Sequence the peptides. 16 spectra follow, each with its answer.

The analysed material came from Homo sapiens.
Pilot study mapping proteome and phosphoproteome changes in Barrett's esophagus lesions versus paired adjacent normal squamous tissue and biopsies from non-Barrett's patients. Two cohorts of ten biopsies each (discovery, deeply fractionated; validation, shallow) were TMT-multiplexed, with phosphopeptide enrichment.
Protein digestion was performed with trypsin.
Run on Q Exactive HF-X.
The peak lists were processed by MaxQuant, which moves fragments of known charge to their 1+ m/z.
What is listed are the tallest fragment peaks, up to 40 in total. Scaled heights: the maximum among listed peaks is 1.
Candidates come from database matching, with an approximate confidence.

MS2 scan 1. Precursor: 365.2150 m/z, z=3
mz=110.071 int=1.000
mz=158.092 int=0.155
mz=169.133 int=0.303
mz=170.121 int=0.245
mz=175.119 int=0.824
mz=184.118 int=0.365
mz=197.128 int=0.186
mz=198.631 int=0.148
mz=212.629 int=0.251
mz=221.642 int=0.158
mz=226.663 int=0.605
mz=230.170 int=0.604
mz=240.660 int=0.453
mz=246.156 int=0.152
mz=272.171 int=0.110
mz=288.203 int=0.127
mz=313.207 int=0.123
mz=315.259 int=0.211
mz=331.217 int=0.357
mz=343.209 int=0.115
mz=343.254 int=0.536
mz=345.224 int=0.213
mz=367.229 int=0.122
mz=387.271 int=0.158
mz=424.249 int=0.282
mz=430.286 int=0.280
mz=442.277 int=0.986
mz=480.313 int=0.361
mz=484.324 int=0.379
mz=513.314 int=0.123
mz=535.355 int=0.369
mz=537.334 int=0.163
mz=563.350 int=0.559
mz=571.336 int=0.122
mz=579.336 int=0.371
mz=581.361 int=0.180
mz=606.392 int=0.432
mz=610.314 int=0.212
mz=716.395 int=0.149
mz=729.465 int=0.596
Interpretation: [+229.1629]-HGADPVLR
Estimated probability: 0.99
Alternative assignments: none in contention
Assigned peaks: 175.119 y(1) +R, 288.203 y(2) +L, 387.271 y(3) +V, 484.324 y(4) +P, 367.229 b(1) +[+229.1629]-H, 184.118 b(1)²⁺, 424.249 b(2) +G, 212.629 b(2)²⁺, 610.314 b(4) +AD, 158.092 y(1)-NH3, 110.071 immonium H, 230.170 intact tag

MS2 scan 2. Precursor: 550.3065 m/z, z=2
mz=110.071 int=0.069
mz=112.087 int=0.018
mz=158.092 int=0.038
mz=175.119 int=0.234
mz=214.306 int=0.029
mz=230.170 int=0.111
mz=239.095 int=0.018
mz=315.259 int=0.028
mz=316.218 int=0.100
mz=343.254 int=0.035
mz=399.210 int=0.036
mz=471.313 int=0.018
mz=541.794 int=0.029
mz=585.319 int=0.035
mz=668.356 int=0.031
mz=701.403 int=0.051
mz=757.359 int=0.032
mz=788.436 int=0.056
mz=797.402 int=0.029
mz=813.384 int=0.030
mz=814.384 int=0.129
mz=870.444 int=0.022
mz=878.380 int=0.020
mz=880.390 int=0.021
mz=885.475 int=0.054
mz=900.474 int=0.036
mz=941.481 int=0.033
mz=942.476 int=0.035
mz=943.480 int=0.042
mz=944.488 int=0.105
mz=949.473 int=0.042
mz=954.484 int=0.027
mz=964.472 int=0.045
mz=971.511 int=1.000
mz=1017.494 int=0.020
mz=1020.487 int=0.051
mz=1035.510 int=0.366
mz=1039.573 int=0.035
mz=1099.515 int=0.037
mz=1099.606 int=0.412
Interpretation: [+229.1629]-IQTESHR
Estimated probability: 0.95
Alternative assignments: none in contention
Assigned peaks: 175.119 y(1) +R, 399.210 y(3) +SH, 757.359 y(6) +QTE, 343.254 b(1) +[+229.1629]-I, 471.313 b(2) +Q, 701.403 b(4) +TE, 788.436 b(5) +S, 158.092 y(1)-NH3, 315.259 a(1), 541.794 precursor-NH3²⁺, 1099.606 precursor, 110.071 immonium H, 112.087 immonium R-NH3, 230.170 intact tag

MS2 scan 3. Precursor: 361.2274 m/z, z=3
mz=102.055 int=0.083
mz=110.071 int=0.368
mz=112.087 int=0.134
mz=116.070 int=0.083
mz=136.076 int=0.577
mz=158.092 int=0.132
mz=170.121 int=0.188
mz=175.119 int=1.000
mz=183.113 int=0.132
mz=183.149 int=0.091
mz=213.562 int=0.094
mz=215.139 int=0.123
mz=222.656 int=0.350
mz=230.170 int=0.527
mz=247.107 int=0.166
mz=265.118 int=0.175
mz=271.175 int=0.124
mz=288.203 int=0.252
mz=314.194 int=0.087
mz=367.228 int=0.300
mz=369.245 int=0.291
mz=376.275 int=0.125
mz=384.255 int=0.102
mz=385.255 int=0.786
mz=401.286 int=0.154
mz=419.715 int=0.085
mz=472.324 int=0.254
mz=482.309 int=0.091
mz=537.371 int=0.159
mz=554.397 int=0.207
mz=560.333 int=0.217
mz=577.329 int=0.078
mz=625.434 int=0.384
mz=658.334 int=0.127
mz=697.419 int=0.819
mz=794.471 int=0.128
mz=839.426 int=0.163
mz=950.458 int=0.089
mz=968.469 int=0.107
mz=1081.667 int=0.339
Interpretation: [+229.1629]-RPVDPIR
Estimated probability: 0.85
Alternative assignments: none in contention
Assigned peaks: 175.119 y(1) +R, 288.203 y(2) +I, 385.255 y(3) +P, 697.419 b(4), 794.471 b(5) +P, 158.092 y(1)-NH3, 271.175 y(2)-NH3, 554.397 a(3), 1081.667 precursor, 112.087 immonium R-NH3, 230.170 intact tag

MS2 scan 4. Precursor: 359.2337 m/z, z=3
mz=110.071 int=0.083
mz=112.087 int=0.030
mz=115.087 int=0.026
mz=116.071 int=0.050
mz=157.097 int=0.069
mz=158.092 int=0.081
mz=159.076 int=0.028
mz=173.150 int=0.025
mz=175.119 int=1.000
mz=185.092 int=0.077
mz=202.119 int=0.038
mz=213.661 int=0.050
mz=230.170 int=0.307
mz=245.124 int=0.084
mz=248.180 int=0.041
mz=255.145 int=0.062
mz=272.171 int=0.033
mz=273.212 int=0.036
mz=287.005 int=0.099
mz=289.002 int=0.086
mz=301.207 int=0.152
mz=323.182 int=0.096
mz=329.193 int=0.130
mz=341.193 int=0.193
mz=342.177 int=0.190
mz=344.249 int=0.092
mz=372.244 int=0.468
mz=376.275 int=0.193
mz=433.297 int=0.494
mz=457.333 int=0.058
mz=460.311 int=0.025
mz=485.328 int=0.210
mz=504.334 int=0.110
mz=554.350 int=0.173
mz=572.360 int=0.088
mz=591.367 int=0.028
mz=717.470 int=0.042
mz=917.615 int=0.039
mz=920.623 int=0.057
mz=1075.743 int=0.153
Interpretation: [+229.1629]-AALSAGK[+229.1629]
Estimated probability: 0.99
Alternative assignments: none in contention
Assigned peaks: 376.275 y(1) +K[+229.1629], 433.297 y(2) +G, 504.334 y(3) +A, 591.367 y(4) +S, 301.207 b(1) +[+229.1629]-A, 372.244 b(2) +A, 485.328 b(3) +L, 572.360 b(4) +S, 554.350 b(4)-H2O, 273.212 a(1), 344.249 a(2), 457.333 a(3), 230.170 intact tag

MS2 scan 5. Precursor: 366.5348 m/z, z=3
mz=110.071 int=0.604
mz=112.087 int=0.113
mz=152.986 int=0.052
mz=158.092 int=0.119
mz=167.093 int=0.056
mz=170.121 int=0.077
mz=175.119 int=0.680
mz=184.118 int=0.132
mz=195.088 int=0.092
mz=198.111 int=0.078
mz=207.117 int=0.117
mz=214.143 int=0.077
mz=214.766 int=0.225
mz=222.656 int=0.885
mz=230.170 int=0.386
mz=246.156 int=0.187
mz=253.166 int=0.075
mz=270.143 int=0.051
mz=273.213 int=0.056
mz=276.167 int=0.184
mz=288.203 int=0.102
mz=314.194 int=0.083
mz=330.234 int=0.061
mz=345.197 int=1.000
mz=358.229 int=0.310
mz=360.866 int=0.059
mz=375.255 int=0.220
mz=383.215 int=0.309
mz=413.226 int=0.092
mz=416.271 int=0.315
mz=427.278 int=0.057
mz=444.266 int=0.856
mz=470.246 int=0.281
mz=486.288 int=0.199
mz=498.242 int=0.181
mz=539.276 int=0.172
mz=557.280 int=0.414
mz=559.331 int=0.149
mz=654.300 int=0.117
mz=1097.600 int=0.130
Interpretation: [+229.1629]-DVPSGHTR
Estimated probability: 0.99
Alternative assignments: none in contention
Assigned peaks: 175.119 y(1) +R, 276.167 y(2) +T, 413.226 y(3) +H, 207.117 y(3)²⁺, 470.246 y(4) +G, 557.280 y(5) +S, 345.197 b(1) +[+229.1629]-D, 444.266 b(2) +V, 158.092 y(1)-NH3, 198.111 y(3)-H2O²⁺, 416.271 a(2), 167.093 GH-CO internal, 195.088 GH internal, 110.071 immonium H, 112.087 immonium R-NH3, 230.170 intact tag

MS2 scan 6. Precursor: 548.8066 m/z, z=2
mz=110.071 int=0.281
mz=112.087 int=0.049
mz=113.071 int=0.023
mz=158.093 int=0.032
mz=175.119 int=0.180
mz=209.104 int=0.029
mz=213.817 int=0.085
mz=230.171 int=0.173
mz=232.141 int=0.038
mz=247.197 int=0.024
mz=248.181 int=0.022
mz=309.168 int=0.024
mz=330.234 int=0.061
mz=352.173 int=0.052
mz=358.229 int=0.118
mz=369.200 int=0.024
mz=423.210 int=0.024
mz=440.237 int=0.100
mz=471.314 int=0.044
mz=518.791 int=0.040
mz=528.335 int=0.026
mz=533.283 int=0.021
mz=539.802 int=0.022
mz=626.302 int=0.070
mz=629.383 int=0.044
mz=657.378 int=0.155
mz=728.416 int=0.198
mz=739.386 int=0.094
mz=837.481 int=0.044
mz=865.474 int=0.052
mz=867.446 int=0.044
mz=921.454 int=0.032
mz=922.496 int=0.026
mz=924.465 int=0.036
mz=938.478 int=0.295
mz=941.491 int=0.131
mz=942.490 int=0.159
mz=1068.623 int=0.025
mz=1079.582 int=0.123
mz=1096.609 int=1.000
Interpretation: [+229.1629]-QLGEAHGR
Estimated probability: 0.99
Alternative assignments: none in contention
Assigned peaks: 175.119 y(1) +R, 232.141 y(2) +G, 369.200 y(3) +H, 440.237 y(4) +A, 626.302 y(6) +GE, 739.386 y(7) +L, 358.229 b(1) +[+229.1629]-Q, 471.314 b(2) +L, 528.335 b(3) +G, 657.378 b(4) +E, 728.416 b(5) +A, 865.474 b(6) +H, 922.496 b(7) +G, 158.093 y(1)-NH3, 352.173 y(3)-NH3, 423.210 y(4)-NH3, 330.234 a(1), 629.383 a(4), 837.481 a(6), 539.802 precursor-H2O²⁺, 1096.609 precursor, 110.071 immonium H, 112.087 immonium R-NH3, 230.171 intact tag

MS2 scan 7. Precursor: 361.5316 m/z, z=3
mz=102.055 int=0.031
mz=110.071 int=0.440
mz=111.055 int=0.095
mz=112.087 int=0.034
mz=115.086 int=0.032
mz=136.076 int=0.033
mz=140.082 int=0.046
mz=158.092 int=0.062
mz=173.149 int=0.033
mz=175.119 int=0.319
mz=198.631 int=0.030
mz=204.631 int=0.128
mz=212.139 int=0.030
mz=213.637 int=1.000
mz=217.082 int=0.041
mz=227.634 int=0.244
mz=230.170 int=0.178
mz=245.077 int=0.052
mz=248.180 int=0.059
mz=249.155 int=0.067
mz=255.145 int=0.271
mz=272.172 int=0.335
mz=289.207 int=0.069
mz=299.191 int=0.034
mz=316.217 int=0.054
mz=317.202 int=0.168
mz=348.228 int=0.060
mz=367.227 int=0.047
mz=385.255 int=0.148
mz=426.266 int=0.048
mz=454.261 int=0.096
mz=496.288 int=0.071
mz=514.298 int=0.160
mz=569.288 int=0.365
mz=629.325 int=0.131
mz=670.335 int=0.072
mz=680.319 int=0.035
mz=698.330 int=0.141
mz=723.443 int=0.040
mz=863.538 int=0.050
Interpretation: [+229.1629]-SHDELPR
Estimated probability: 0.99
Alternative assignments: none in contention
Assigned peaks: 175.119 y(1) +R, 272.172 y(2) +P, 385.255 y(3) +L, 514.298 y(4) +E, 629.325 y(5) +D, 317.202 b(1) +[+229.1629]-S, 454.261 b(2) +H, 227.634 b(2)²⁺, 569.288 b(3) +D, 698.330 b(4) +E, 158.092 y(1)-NH3, 255.145 y(2)-NH3, 496.288 y(4)-H2O, 680.319 b(4)-H2O, 289.207 a(1), 426.266 a(2), 670.335 a(4), 217.082 DE-CO internal, 245.077 DE internal, 102.055 immonium E, 110.071 immonium H, 112.087 immonium R-NH3, 230.170 intact tag

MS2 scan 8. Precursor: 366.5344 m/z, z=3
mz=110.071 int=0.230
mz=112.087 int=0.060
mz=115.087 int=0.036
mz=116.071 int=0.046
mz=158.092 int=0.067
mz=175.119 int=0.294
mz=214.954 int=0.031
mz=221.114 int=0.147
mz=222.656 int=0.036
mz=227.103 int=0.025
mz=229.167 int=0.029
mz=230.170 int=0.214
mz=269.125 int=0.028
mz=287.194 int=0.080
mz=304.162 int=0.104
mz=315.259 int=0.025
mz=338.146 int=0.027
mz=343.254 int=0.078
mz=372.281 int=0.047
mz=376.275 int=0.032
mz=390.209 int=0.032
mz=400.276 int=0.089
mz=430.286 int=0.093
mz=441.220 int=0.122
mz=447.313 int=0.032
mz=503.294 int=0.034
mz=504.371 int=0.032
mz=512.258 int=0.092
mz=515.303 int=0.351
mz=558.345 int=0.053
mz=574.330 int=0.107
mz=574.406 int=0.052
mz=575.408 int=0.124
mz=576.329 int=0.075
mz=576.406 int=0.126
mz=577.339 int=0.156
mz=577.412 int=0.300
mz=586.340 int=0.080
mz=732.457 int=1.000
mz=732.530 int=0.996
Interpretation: [+229.1629]-GLDAAHER
Estimated probability: 0.99
Alternative assignments: none in contention
Assigned peaks: 175.119 y(1) +R, 304.162 y(2) +E, 441.220 y(3) +H, 221.114 y(3)²⁺, 512.258 y(4) +A, 287.194 b(1) +[+229.1629]-G, 400.276 b(2) +L, 515.303 b(3) +D, 586.340 b(4) +A, 158.092 y(1)-NH3, 372.281 a(2), 558.345 a(4), 338.146 AHE internal, 110.071 immonium H, 112.087 immonium R-NH3, 230.170 intact tag

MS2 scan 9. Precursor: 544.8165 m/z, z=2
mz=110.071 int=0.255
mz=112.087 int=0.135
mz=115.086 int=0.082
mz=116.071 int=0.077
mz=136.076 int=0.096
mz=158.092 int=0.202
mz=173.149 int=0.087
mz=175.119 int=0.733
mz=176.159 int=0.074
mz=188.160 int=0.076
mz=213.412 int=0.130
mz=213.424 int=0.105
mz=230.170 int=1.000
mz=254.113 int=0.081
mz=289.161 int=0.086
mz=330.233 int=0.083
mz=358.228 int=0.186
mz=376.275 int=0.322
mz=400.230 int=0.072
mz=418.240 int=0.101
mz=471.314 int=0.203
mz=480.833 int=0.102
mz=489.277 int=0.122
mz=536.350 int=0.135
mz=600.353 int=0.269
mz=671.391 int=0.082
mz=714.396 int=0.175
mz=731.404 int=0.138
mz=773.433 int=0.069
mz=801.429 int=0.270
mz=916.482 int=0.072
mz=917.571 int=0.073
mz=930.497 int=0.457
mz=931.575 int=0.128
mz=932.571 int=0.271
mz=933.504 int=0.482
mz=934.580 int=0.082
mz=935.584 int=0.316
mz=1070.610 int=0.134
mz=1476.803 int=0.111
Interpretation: [+229.1629]-QLENSLR
Estimated probability: 0.98
Alternative assignments: none in contention
Assigned peaks: 175.119 y(1) +R, 489.277 y(4) +NSL, 731.404 y(6) +LE, 358.228 b(1) +[+229.1629]-Q, 471.314 b(2) +L, 600.353 b(3) +E, 714.396 b(4) +N, 801.429 b(5) +S, 158.092 y(1)-NH3, 330.233 a(1), 773.433 a(5), 112.087 immonium R-NH3, 230.170 intact tag

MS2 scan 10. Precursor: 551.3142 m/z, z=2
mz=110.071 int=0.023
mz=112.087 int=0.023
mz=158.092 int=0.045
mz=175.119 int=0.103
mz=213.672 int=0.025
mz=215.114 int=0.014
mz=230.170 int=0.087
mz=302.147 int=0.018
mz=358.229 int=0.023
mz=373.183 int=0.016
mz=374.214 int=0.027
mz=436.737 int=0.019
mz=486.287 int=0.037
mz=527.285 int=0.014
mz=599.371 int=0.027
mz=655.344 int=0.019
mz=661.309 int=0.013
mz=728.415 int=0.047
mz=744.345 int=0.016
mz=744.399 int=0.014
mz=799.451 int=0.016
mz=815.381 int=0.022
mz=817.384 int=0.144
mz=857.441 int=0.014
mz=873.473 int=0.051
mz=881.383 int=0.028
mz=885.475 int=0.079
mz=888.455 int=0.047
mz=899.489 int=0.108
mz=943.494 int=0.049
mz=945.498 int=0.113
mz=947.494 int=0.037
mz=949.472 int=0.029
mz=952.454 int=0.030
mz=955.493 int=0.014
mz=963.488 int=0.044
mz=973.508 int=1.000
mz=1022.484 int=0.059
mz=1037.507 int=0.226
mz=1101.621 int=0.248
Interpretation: [+229.1629]-QQLEAQR
Estimated probability: 0.90
Alternative assignments: none in contention
Assigned peaks: 175.119 y(1) +R, 374.214 y(3) +AQ, 744.399 y(6) +QLE, 358.229 b(1) +[+229.1629]-Q, 486.287 b(2) +Q, 599.371 b(3) +L, 728.415 b(4) +E, 799.451 b(5) +A, 158.092 y(1)-NH3, 1101.621 precursor, 112.087 immonium R-NH3, 230.170 intact tag

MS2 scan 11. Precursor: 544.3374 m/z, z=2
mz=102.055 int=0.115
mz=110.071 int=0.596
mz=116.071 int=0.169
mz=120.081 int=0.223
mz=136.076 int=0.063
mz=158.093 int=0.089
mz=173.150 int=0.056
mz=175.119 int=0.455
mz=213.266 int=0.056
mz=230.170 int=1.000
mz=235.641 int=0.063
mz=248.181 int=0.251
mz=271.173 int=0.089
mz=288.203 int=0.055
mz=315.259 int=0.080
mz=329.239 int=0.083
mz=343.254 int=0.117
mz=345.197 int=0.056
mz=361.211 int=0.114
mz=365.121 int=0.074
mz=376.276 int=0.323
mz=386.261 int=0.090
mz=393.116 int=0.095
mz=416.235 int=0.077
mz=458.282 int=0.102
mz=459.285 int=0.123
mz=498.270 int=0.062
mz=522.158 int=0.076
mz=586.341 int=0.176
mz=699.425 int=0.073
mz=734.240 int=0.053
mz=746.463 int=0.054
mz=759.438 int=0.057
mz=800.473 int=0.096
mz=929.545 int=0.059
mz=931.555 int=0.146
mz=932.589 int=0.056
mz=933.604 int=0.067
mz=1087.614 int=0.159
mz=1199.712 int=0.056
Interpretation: [+229.1629]-VEQLTLR
Estimated probability: 0.98
Alternative assignments: none in contention
Assigned peaks: 175.119 y(1) +R, 288.203 y(2) +L, 759.438 y(6), 329.239 b(1) +[+229.1629]-V, 458.282 b(2) +E, 586.341 b(3) +Q, 699.425 b(4) +L, 800.473 b(5) +T, 158.093 y(1)-NH3, 102.055 immonium E, 230.170 intact tag

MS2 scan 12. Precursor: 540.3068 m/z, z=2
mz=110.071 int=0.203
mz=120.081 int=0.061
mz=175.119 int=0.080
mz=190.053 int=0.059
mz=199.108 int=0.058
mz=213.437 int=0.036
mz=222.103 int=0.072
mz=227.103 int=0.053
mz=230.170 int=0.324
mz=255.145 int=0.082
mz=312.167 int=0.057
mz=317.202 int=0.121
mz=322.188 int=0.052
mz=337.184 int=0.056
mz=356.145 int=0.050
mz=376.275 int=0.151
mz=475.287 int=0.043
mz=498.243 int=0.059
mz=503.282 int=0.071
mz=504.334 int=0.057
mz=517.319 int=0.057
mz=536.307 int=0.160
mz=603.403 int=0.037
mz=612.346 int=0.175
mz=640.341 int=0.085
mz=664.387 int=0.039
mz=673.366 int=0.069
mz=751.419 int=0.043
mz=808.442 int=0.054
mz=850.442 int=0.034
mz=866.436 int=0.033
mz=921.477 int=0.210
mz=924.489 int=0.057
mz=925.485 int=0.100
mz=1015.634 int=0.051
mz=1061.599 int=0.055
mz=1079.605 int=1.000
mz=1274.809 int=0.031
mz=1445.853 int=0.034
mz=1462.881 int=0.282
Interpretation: [+229.1629]-SLSFSGPR
Estimated probability: 0.90
Alternative assignments: none in contention
Assigned peaks: 175.119 y(1) +R, 317.202 b(1) +[+229.1629]-S, 517.319 b(3) +LS, 664.387 b(4) +F, 751.419 b(5) +S, 808.442 b(6) +G, 255.145 y(2)-NH3, 312.167 y(3)-NH3, 1079.605 precursor, 120.081 immonium F, 230.170 intact tag

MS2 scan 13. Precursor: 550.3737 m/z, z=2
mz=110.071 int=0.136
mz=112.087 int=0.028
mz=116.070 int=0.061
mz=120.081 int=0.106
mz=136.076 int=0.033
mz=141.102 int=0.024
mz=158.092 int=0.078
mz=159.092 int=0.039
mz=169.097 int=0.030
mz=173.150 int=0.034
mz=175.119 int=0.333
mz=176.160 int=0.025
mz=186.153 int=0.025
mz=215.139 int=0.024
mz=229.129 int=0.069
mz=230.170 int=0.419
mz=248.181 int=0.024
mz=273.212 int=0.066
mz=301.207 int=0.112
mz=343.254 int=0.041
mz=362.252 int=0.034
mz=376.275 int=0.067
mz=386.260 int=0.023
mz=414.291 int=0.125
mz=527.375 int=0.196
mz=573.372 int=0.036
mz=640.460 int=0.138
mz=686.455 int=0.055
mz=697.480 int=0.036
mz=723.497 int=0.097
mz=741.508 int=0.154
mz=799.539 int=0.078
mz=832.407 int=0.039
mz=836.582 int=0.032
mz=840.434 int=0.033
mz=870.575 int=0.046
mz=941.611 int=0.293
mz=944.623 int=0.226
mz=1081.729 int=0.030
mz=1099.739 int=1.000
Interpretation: [+229.1629]-ALILTLAR
Estimated probability: 0.99
Alternative assignments: none in contention
Assigned peaks: 175.119 y(1) +R, 573.372 y(5), 686.455 y(6) +I, 799.539 y(7) +L, 301.207 b(1) +[+229.1629]-A, 414.291 b(2) +L, 527.375 b(3) +I, 640.460 b(4) +L, 741.508 b(5) +T, 158.092 y(1)-NH3, 229.129 y(2)-NH3, 723.497 b(5)-H2O, 836.582 b(6)-H2O, 273.212 a(1), 1099.739 precursor, 112.087 immonium R-NH3, 230.170 intact tag

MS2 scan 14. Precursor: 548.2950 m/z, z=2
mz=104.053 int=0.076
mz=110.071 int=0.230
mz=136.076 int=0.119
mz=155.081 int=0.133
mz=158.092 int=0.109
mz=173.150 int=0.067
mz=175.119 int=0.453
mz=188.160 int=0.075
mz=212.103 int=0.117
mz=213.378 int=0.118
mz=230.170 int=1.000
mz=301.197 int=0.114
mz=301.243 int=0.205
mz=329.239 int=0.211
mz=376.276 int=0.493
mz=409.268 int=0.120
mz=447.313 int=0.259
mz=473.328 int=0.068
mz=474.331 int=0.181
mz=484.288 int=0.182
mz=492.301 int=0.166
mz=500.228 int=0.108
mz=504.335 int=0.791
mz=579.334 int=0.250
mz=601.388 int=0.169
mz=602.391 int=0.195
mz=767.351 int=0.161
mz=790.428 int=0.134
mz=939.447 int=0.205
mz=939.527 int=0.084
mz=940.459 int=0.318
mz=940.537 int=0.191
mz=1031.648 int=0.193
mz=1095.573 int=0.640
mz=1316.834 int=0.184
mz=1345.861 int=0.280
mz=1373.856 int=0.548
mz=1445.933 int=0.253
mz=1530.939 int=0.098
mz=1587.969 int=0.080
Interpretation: [+229.1629]-VYSPNMR
Estimated probability: 0.98
Alternative assignments: none in contention
Assigned peaks: 175.119 y(1) +R, 767.351 y(6), 329.239 b(1) +[+229.1629]-V, 492.301 b(2) +Y, 579.334 b(3) +S, 790.428 b(5) +PN, 158.092 y(1)-NH3, 500.228 y(4)-NH3, 301.243 a(1), 104.053 immonium M, 136.076 immonium Y, 230.170 intact tag

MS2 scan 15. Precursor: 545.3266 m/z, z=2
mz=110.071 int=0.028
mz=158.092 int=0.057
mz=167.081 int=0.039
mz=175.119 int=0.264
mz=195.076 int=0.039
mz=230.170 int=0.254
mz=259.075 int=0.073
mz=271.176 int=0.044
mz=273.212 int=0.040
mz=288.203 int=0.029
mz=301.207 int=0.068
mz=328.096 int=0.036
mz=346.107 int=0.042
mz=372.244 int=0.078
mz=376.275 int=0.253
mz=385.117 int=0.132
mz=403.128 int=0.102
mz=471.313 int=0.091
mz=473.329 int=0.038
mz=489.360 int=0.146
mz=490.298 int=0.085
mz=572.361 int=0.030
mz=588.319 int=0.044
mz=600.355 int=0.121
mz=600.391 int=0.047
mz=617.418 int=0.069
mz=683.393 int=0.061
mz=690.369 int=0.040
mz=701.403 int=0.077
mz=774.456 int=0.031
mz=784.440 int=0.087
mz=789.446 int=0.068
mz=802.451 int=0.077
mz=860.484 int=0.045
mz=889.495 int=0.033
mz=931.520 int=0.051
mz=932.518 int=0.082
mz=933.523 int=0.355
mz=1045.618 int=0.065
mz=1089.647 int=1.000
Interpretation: [+229.1629]-AAVETTLR
Estimated probability: 0.99
Alternative assignments: none in contention
Assigned peaks: 175.119 y(1) +R, 288.203 y(2) +L, 490.298 y(4) +TT, 789.446 y(7) +AVE, 301.207 b(1) +[+229.1629]-A, 372.244 b(2) +A, 471.313 b(3) +V, 600.355 b(4) +E, 701.403 b(5) +T, 802.451 b(6) +T, 158.092 y(1)-NH3, 271.176 y(2)-NH3, 683.393 b(5)-H2O, 784.440 b(6)-H2O, 273.212 a(1), 572.361 a(4), 774.456 a(6), 1089.647 precursor, 230.170 intact tag

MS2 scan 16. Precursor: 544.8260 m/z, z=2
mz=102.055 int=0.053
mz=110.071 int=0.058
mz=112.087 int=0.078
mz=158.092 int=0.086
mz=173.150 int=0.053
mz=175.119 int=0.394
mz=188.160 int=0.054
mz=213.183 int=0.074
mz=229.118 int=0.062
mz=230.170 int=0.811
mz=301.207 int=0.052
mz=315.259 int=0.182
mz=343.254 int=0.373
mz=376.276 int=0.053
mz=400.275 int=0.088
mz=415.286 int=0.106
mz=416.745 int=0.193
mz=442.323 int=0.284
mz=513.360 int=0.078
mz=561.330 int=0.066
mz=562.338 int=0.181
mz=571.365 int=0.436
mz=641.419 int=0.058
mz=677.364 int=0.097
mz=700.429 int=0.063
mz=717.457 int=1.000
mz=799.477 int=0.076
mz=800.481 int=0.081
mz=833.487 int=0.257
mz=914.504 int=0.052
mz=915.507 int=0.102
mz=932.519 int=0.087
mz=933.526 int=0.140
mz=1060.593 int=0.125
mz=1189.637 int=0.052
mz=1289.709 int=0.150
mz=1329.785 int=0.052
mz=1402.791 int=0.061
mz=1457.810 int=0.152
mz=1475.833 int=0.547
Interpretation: [+229.1629]-AVIQC[+57.0215]LR
Estimated probability: 0.90
Alternative assignments: none in contention
Assigned peaks: 175.119 y(1) +R, 301.207 b(1) +[+229.1629]-A, 400.275 b(2) +V, 513.360 b(3) +I, 641.419 b(4) +Q, 158.092 y(1)-NH3, 112.087 immonium R-NH3, 230.170 intact tag